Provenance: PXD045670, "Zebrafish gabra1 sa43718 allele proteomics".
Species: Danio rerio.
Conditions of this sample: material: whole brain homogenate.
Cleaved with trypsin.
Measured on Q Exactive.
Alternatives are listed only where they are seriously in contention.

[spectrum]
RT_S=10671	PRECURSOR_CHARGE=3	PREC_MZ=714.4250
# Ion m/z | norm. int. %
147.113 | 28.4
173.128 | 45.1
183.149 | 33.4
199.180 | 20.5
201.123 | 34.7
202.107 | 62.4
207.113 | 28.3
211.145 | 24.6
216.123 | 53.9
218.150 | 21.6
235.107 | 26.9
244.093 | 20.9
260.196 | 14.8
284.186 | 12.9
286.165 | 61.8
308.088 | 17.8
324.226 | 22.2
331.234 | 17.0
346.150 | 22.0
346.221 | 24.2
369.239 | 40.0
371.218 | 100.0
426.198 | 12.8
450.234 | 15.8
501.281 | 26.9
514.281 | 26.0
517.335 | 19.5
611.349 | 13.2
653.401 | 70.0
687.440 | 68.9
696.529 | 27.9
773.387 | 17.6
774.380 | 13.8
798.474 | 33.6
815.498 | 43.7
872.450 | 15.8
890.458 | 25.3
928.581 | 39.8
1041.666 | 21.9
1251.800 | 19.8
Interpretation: AYLDQTVVPILLQGLSVLAK, 0.99
Monoisotopic mass: 2140.2507 Da
Error: +1.1 ppm
Species: Danio rerio
Observed mass: 2140.253 Da
Annotated peaks: y1 = 147.113, y2 = 218.150, y3 = 331.234, y5 = 517.335, y7 = 687.440, y8 = 815.498, y9 = 928.581, y10 = 1041.666, y12 = 1251.800, b2 = 235.107, b8 = 890.458, y2-NH3 = 201.123, y8-NH3 = 798.474, b7-H2O = 773.387, b8-H2O = 872.450, a2 = 207.113, PIL internal = 324.226